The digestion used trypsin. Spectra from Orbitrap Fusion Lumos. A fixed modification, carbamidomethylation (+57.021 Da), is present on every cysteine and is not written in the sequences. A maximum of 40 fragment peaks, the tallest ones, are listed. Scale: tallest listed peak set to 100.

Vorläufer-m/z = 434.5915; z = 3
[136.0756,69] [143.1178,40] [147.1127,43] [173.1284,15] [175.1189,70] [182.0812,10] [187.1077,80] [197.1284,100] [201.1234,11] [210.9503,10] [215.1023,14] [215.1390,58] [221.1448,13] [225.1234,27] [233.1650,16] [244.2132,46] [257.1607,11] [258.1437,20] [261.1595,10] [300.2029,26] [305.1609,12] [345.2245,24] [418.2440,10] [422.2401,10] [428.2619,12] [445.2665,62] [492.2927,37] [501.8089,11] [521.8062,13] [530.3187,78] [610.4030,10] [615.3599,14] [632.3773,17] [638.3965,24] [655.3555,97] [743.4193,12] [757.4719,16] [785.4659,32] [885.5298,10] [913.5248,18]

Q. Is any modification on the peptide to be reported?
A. No, there is none to report.

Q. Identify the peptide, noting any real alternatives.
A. ELGLTRPIFQK
Est. probability: 99%
Not ruled out: n/a

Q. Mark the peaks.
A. 530.3187 y9(2+), 445.2665 y7(2+), 215.1390 a2, 147.1127 y1, 225.1234 b2-18, 258.1437 y2-17, 632.3773 y5, 521.8062 y9-17(2+), 428.2619 int GLTR, 257.1607 y2-18, 501.8089 y8(2+), 422.2401 y3

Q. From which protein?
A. S-adenosylmethionine synthase (EHI_174250, C4M272), residues 350 to 360 (shared; other genes: 2).

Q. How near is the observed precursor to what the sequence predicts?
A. theoretical_mz=434.5907; error=+1.8 ppm.

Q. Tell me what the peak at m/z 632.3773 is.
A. m/z 632.3773 is y5: the last 5 residues (PIFQK), charge 1+.

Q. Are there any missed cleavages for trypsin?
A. None.